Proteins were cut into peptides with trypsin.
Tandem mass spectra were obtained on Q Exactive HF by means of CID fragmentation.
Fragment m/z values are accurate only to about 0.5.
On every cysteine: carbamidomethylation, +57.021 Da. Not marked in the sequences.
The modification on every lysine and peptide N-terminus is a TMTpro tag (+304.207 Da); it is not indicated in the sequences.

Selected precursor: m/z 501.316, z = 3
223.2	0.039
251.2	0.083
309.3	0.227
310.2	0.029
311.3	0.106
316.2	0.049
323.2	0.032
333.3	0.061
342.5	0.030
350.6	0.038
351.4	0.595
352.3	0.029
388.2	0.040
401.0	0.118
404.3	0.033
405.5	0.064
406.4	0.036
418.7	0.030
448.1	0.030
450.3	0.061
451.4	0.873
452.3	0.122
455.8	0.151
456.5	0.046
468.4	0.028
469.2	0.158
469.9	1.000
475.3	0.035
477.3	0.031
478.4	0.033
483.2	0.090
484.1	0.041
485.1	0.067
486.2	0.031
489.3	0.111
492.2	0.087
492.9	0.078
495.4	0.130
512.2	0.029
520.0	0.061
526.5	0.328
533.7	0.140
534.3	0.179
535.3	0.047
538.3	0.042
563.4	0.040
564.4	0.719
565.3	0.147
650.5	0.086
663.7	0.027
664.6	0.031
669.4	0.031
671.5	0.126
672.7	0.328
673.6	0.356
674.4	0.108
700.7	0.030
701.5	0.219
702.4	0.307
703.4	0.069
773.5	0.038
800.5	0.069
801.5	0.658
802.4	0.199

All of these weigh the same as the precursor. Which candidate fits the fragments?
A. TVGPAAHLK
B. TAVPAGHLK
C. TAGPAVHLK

C, i.e. TAGPAVHLK.

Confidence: 99%
What each peak is:
y(1)	451.4
y(2)	564.4
y(3)	701.5
y(4)	800.5
y(4)^2+	401.0
b(2)	477.3
b(3)	534.3
b(4)^2+	316.2
b(5)	702.4
b(6)	801.5
b(7)^2+	469.9
b(8)^2+	526.5
y(3)^2+ or b(5)^2+	351.4
prec-H2O^3+	495.4
y(1) iso1	452.3
b(3) iso1	535.3
y(2) iso1	565.3
b(5) iso1	703.4
b(6) iso1	802.4